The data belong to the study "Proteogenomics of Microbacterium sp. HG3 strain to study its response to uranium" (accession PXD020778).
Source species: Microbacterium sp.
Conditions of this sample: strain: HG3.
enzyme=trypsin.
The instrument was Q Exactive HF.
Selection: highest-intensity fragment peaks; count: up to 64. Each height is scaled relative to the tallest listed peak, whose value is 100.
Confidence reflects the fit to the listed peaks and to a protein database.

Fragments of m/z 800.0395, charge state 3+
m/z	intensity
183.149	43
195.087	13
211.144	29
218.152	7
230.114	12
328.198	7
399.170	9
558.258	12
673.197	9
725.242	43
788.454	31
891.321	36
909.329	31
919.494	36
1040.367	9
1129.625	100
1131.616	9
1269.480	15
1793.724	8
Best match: GHNEGDDPSMTQPLMTDLIQAK [moderate, 65%] or GHNEGDDPSMTQPLMTNLIEAK [very weak, 20%]
More than one sequence is compatible with the scan.
Peak identities, assuming the first: y2 218.152 | y7 788.454 | y8 919.494 | y10 1129.625 | b2 195.087 | b7 725.242 | b9 909.329 | b10 1040.367 | b12 1269.480 | y3-18 328.198 | b9-18 891.321 | internal PL-28 183.149 | internal PL 211.144 | internal TQ 230.114 | internal PLMTD 558.258